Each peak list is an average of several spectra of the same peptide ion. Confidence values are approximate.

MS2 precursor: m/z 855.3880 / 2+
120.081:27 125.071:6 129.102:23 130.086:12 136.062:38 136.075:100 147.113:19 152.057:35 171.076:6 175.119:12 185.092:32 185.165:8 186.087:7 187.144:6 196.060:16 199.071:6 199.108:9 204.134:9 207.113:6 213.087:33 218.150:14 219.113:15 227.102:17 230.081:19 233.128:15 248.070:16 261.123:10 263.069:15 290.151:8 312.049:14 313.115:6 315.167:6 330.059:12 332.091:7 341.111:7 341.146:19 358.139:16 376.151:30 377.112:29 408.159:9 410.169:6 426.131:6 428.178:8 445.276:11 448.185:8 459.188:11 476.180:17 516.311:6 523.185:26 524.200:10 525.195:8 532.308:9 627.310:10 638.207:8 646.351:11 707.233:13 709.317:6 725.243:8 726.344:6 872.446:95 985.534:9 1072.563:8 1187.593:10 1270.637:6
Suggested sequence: DPYM[+15.9949]DSIPENSNLAK, 99%
Modified residues: oxidation on M4
Matched intensity: 61%
Residues whose order the peaks leave open: D1-P2, P8-E9, N12-L13
Peak annotations:
147.113,y(1)
218.150,y(2)
445.276,y(4)
532.308,y(5)
646.351,y(6)
872.446,y(8)
985.534,y(9)
1072.563,y(10)
1187.593,y(11)
213.087,b(2)
376.151,b(3)
523.185,b(4)
638.207,b(5)
725.243,b(6)
129.102,y(1)-H2O
130.086,y(1)-NH3
1270.637,y(12)-CH4SO
358.139,b(3)-H2O
459.188,b(4)-CH4SO
707.233,b(6)-H2O
185.092,a(2)
199.108,internal-PE-CO
227.102,internal-PE
233.128,internal-PY-CO
261.123,internal-PY
263.069,internal-M[+15.9949]D
315.167,internal-SNL
341.146,internal-PEN
408.159,internal-PYM[+15.9949]
426.131,internal-YM[+15.9949]D
428.178,internal-PENS
136.075,imm Y

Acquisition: Sample species: Escherichia coli. Peptide fragmentation: HCD.